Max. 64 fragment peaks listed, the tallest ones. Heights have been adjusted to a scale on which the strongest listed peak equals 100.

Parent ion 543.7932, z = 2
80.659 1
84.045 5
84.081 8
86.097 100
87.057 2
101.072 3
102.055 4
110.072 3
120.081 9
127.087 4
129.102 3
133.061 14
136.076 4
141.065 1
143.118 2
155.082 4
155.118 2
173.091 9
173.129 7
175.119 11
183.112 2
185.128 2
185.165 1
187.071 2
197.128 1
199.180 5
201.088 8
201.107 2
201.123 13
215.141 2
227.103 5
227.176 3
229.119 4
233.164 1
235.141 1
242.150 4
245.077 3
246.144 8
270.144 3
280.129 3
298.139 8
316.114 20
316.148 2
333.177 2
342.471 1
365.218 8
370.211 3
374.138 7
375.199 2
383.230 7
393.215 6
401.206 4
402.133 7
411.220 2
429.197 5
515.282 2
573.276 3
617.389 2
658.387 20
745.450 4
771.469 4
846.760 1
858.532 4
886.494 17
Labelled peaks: 175.119 -> y(1) | 375.199 -> y(3) | 658.387 -> y(6) | 771.469 -> y(7) | 886.494 -> y(8) | 201.088 -> b(2) | 316.114 -> b(3) | 429.197 -> b(4) | 173.091 -> a(2) | 401.206 -> a(4) | 185.128 -> internal LA | 199.180 -> internal IL-CO | 201.123 -> internal DI-CO | 227.176 -> internal IL | 229.119 -> internal DI | 242.150 -> internal GLA | 245.077 -> internal ED | 84.045 -> immonium E-H2O | 86.097 -> immonium L/I | 102.055 -> immonium E
Putative IDs:
#1 AEDILGLAER (0.99)
Error: +0.1 ppm; Explained intensity: 59%; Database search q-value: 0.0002; Neutral mass: 1085.572 Da; Order taken from the database: A1-E2, L5-L7, A8-E9

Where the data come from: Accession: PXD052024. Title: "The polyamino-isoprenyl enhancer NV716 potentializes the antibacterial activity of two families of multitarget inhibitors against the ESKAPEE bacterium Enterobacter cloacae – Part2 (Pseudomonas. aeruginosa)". Organism of origin: Pseudomonas aeruginosa BWHPSA046. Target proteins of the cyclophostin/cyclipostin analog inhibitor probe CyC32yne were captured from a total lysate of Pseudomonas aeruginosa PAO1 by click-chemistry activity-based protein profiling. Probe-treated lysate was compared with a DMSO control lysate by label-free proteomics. The digestion used trypsin. Measured on Q Exactive Plus. The software merged each recognised isotope cluster into one peak at charge 1.